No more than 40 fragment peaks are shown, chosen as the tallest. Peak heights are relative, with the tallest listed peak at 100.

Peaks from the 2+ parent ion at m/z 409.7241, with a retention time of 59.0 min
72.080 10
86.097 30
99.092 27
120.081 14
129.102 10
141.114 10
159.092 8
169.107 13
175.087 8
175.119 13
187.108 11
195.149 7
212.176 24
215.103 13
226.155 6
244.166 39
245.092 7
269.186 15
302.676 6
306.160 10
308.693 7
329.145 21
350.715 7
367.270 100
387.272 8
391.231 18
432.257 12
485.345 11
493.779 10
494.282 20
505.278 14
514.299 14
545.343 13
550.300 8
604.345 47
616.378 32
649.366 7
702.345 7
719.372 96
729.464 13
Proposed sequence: VDVNFPK
How sure: near certain, 99%
Mods: none
Elemental formula: C38H59N9O11
Calculated mass: 817.4334 Da
Explained intensity: 42%
Backbone bonds with an ion: 5 of 6
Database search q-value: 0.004
From protein: AHNAK nucleoprotein (Ahnak, E9Q616)
Organism: Mus musculus
Precursor neutral mass: 817.434 Da
Assigned peaks:
- 72.080: imm. V
- 120.081: imm. F
- 129.102: y1-18
- 187.108: a2
- 215.103: b2
- 226.155: y2-18
- 244.166: y2
- 302.676: y5^2
- 329.145: internal DVN
- 391.231: y3
- 505.278: y4
- 604.345: y5
- 702.345: y6-17
- 719.372: y6

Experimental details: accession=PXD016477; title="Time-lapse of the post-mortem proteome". The sample analysed here came from Mus musculus. Experimental condition: strain: CBB6F1; material: mandible (dentary); genotype: wild type; treatment: post-mortem at 21 °C; time: 24 h post-mortem. The peptides result from digestion with trypsin. Data were collected on Q Exactive.